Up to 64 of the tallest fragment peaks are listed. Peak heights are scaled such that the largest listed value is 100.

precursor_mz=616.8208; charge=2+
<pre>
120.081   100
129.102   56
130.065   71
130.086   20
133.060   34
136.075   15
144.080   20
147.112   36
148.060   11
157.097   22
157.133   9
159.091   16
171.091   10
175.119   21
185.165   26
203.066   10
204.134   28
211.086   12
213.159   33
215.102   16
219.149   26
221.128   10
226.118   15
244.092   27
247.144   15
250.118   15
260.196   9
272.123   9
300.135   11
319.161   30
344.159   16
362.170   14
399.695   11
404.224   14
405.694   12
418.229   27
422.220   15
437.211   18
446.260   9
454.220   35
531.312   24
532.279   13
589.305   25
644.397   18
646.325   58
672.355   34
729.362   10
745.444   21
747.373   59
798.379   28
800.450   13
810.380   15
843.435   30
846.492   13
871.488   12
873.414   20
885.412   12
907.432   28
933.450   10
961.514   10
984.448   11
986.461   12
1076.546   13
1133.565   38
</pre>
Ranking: {"VGDDTTLLVDGK": "firm, 99%"}
Molecular formula: C52H89N13O21 | Monoisotopic mass: 1231.6296 Da | Mass error: -2.1 ppm | Backbone bonds with an ion: 11 of 11 | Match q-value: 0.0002 | Species: Marchantia polymorpha | Observed mass: 1231.627 Da | Order not shown by the fragments: none
Assignments: 147.112 is y1, 204.134 is y2, 319.161 is y3, 418.229 is y4, 531.312 is y5, 644.397 is y6, 745.444 is y7, 846.492 is y8, 961.514 is y9, 1076.546 is y10, 1133.565 is y11, 157.097 is b2, 272.123 is b3, 130.086 is y1-NH3, 129.102 is a2

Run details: The analysed material came from Marchantia polymorpha. Enzyme used for proteolysis: trypsin. Instrument = Orbitrap Exploris 480; fragmentation = HCD.